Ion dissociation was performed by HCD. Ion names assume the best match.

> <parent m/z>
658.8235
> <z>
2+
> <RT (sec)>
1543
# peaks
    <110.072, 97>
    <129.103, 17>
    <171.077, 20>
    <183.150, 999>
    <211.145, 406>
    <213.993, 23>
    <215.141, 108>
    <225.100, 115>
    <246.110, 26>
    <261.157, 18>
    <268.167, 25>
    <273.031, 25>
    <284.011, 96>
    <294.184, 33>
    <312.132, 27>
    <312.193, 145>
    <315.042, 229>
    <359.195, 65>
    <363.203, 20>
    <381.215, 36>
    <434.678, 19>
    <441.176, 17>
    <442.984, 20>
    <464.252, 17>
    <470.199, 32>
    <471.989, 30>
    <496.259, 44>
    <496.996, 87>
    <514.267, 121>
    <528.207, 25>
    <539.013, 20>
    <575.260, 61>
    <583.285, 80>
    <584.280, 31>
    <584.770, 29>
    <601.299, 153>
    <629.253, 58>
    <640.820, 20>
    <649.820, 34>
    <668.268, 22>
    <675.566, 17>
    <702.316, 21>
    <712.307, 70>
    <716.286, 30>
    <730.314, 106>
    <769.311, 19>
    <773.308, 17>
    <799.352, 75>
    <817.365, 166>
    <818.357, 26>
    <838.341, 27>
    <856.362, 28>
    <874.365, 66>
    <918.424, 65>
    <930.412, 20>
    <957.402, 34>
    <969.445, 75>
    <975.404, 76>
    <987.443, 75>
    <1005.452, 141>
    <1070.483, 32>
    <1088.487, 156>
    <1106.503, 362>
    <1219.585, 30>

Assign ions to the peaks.
110.07: Imm-H
183.15: a2
211.15: b2
215.14: y2-H2O
225.10: SH internal
246.11: SGT internal
294.18: b3-H2O
312.13: SHS internal
312.19: b3
359.20: y4-H2O
381.22: b4-H2O
441.18: SESH internal
496.26: y5-H2O
514.27: y5
583.29: y6-H2O
584.28: b12-H2O++
601.30: y6
649.82: parent-H2O++
799.35: y8-H2O
817.37: y8
918.42: y9
987.44: y10-H2O
1005.45: y10
1088.49: y11-H2O
1106.50: y11
1219.59: y12

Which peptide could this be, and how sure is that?
PLTSTSESHSGTL (confidence 99%)